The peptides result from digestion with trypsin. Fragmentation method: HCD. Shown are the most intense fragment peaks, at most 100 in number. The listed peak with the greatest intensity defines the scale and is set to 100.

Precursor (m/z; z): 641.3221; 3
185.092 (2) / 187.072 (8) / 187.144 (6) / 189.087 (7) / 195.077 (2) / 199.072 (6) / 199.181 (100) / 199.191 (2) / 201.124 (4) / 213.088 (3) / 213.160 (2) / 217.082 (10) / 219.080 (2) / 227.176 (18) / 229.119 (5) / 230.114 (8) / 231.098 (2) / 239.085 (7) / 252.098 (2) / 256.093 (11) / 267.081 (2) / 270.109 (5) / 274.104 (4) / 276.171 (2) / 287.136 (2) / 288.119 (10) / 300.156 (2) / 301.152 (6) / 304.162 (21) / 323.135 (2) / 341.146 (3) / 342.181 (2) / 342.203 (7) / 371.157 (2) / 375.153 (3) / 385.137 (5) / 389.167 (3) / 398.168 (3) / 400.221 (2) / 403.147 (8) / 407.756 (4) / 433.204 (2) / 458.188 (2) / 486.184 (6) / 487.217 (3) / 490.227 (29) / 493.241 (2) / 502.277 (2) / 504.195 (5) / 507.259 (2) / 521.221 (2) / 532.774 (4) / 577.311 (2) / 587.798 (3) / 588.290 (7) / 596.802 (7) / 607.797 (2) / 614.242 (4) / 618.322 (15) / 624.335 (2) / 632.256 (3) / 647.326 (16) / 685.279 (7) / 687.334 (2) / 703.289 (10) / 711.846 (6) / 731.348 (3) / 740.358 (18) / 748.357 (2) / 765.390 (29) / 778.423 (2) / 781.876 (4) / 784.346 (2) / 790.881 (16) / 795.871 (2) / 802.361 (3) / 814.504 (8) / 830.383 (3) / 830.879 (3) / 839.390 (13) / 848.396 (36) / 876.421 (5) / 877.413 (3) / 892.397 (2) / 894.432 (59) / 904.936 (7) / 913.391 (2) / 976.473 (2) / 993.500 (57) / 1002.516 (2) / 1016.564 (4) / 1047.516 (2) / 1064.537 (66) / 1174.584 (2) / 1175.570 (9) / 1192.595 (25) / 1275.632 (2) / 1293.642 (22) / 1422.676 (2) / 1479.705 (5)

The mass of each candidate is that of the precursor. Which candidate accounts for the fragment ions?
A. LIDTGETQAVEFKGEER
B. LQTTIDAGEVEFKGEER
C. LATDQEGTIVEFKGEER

Pick A, LIDTGETQAVEFKGEER. Matching b and y ions: 22 for A, 8 for B and 8 for C.

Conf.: very strong, 99%
Peak assignments:
187.072	int. GE
189.087	int. DT-CO
199.072	int. DT-H2O
199.181	a2
201.124	int. ID-CO
213.088	int. ET-H2O
217.082	int. DT
227.176	b2
229.119	int. ID
230.114	int. TQ
231.098	int. ET
256.093	int. DTG-H2O
270.109	int. TGE-H2O
274.104	int. DTG
276.171	int. FK
287.136	y2-NH3
288.119	int. TGE
300.156	int. AVE
301.152	y5-NH3 2+
304.162	y2
342.203	b3
389.167	int. TGET
400.221	int. TQAV
403.147	int. DTGE
433.204	y3
490.227	y4
532.774	y9 2+
587.798	y10-H2O 2+
588.290	y10-NH3 2+
596.802	y10 2+
618.322	y5
647.326	y11 2+
711.846	y12 2+
731.348	y13-H2O 2+
740.358	y13 2+
748.357	y6-NH3
765.390	y6
781.876	y14-H2O 2+
790.881	y14 2+
839.390	y15-H2O 2+
848.396	y15 2+
876.421	y7-H2O
877.413	y7-NH3
894.432	y7
904.936	y16 2+
976.473	y8-NH3
993.500	y8
1047.516	y9-NH3
1064.537	y9
1174.584	y10-H2O
1175.570	y10-NH3
1192.595	y10
1275.632	y11-H2O
1293.642	y11
1422.676	y12
1479.705	y13